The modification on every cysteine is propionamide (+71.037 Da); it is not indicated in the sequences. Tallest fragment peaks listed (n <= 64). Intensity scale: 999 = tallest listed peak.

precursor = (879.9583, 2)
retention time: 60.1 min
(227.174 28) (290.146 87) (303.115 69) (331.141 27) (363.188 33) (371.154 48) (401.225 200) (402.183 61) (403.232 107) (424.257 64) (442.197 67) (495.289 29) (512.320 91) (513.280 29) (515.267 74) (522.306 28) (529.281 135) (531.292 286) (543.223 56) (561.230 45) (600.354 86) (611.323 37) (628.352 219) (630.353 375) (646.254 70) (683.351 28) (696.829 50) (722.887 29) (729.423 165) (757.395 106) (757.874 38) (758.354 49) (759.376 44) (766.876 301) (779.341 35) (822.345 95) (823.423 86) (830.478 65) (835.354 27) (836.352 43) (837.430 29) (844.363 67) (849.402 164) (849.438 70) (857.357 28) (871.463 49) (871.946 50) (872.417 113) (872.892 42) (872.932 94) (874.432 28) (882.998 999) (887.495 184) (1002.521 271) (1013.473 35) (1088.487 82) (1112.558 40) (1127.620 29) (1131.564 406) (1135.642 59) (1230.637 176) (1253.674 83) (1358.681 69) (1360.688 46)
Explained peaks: 290.146 = y2 +DR, 403.232 = y3 +L, 531.292 = y4 +Q, 630.353 = y5 +V, 729.423 = y6 +V, 830.478 = y7 +T, 887.495 = y8 +G, 1002.521 = y9 +D, 1131.564 = y10 +E, 1230.637 = y11 +V, 1358.681 = y12 +Q, 766.876 = y13 2+ +C, 823.423 = y14 2+ +L, 227.174 = b2 +IL, 401.225 = b3 +C, 529.281 = b4 +Q, 628.352 = b5 +V, 757.395 = b6 +E, 872.417 = b7 +D, 513.280 = y4-H2O, 757.874 = y13-H2O 2+, 758.354 = y13-NH3 2+, 611.323 = b5-NH3, 1013.473 = b9-NH3, 600.354 = a5, 303.115 = CQ internal, 402.183 = CQV internal, 515.267 = LCQV internal
Peptide: ILCQVEDGTVVQLDR
Match confidence: 0.99
Modified residues: only the fixed ones
Protein: Diacylglycerol kinase iota (DGKI, O75912)
Species: Homo sapiens
Precursor neutral mass: 1757.902 Da
Order taken from the database: D14-R15

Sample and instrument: Sample source (organism): Homo sapiens. For digestion, trypsin was used. The spectra were recorded on timsTOF Pro.